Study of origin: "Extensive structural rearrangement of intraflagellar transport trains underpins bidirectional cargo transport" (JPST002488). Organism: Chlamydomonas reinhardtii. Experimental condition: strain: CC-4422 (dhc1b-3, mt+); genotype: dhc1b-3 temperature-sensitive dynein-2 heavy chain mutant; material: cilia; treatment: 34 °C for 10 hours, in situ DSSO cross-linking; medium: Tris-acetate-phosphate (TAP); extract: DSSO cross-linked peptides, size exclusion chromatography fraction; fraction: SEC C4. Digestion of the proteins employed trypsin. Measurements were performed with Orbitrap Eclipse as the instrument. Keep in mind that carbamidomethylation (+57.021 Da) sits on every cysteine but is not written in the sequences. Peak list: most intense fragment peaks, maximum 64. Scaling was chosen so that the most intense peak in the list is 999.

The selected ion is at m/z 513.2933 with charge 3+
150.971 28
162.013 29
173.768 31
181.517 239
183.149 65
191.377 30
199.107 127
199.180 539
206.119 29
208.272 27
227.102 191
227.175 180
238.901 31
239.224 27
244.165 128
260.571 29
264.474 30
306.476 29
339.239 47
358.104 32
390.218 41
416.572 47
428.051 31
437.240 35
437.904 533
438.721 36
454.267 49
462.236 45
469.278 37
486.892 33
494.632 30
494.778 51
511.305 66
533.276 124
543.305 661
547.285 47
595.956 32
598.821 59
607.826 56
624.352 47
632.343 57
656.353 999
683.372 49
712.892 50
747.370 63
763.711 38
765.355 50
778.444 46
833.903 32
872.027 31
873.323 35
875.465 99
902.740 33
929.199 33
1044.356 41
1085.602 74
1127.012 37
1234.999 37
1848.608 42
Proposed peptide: LLPEPIKDVAAM(ox)PK
Match confidence: 99%
Modified residues: oxidation on M12; Chemical formula: C70H120N16O20S; Share of listed intensity explained: 76%; Bond coverage: 11 of 13; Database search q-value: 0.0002; Source protein: Pyruvate kinase (CHLRE_05g234700v5, A0A2K3DST4); Residues: 1698-1711; Taxon: Chlamydomonas reinhardtii
What each peak is:
- 656.353: y12^2
- 543.305: y10^2
- 199.180: a2
- 437.904: y12^3
- 227.102: int PE
- 227.175: b2
- 244.165: y2
- 199.107: int PE-CO
- 533.276: y5
- 875.465: y8
- 1085.602: y10
- 511.305: y10-CH4SO^2
- 747.370: y7
- 598.821: y11-H2O^2
- 632.343: y6
- 607.826: y11^2
- 494.778: y9^2
- 712.892: y13^2
- 454.267: int PIKD
- 683.372: y7-CH4SO
- 339.239: int PIK
- 624.352: y12-CH4SO^2
- 462.236: y4
- 469.278: y5-CH4SO
- 437.240: int LPEP